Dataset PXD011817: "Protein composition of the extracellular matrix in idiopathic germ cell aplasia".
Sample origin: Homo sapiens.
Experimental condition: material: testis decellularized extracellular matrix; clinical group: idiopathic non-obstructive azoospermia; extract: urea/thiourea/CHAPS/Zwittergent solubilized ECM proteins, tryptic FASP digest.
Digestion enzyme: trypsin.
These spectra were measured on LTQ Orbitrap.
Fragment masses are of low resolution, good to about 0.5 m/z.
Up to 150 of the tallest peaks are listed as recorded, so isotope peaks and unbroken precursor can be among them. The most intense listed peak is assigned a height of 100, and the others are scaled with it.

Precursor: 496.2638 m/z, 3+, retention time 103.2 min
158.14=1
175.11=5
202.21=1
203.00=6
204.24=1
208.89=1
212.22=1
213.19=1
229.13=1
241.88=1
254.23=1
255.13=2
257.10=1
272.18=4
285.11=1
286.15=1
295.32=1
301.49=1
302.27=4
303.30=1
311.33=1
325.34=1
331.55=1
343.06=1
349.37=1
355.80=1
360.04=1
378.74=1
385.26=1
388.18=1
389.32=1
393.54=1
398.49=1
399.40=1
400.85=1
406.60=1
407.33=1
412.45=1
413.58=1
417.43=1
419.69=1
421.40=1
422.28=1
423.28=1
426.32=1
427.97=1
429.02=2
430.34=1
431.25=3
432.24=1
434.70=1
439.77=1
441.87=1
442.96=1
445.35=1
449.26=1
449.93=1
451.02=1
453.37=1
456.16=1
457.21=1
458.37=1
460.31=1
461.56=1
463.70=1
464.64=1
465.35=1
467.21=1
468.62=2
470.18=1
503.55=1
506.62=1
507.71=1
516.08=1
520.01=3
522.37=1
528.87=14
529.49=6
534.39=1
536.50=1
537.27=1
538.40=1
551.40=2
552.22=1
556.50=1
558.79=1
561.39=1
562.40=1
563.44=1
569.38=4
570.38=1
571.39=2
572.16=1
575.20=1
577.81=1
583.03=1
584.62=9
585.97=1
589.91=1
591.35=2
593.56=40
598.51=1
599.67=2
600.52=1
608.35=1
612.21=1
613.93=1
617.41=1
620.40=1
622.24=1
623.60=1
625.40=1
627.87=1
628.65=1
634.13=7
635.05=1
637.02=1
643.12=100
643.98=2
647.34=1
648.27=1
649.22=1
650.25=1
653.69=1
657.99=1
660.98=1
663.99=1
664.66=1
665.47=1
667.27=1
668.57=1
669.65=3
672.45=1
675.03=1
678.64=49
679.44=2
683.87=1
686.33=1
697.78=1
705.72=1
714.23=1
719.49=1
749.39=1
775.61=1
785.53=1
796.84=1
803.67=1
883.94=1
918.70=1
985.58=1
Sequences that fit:
1) MAVEGTSNKSPIPR (very strong, 99%)
PTMs: none
Formula: C62H107N19O21S
Monoisotopic mass: 1485.7610 Da
Precursor error: +5.8 ppm
Intensity explained: 66%
Cleavages seen: 6 of 13
Source protein: Acrosomal protein KIAA1210 (KIAA1210, Q9ULL0)
Measured neutral mass: 1485.770 Da
What each peak is: 643.12 -> y12^2 | 678.64 -> y13^2 | 593.56 -> y11^2 | 528.87 -> y10^2 | 584.62 -> y11-18^2 | 203.00 -> b2 | 302.27 -> b3 | 569.38 -> y5 | 272.18 -> y2 | 520.01 -> y10-18^2 | 431.25 -> b4 | 571.39 -> b6-18 | 570.38 -> y5+i | 432.24 -> b4+i